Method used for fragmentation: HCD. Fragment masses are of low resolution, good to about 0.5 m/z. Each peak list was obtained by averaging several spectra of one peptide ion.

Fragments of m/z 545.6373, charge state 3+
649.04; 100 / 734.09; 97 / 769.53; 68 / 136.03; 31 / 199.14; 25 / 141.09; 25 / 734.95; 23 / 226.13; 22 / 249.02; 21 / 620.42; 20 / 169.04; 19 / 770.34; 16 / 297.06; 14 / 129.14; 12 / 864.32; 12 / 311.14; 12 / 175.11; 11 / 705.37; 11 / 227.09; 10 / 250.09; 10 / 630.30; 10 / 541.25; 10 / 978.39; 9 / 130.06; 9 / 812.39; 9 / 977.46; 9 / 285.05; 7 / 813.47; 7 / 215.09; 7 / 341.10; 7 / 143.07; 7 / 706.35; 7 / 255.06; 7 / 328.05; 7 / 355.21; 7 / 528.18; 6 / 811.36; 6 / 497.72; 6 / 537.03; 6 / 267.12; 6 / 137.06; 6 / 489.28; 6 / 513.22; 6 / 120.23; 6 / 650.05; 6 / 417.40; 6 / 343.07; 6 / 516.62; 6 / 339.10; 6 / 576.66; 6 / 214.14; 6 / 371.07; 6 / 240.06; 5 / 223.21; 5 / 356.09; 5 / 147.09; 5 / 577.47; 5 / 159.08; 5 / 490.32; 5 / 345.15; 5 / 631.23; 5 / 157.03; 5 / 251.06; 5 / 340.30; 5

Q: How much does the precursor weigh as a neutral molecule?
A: That works out to 1633.890 Da: (m/z − 1.00728) × 3.

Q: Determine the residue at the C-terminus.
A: Arginine, symbol R.

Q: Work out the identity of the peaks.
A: 175.11 -> y1, 343.07 -> y3, 541.25 -> y5, 497.72 -> y9++, 620.42 -> y12++, 649.04 -> y13++, 705.37 -> y14++, 734.09 -> y15++, 769.53 -> y16++, 169.04 -> b2, 226.13 -> b3, 339.10 -> b4, 977.46 -> y9-NH3, 141.09 -> a2, 311.14 -> a4

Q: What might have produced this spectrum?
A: {"PAGLGSSAPSLRPTAPR": "high, 99%"}

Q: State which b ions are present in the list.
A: b2, b3 and b4.

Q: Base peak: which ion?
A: That peak, m/z 649.04, is y13++: the last 13 residues (GSSAPSLRPTAPR), charge 2+.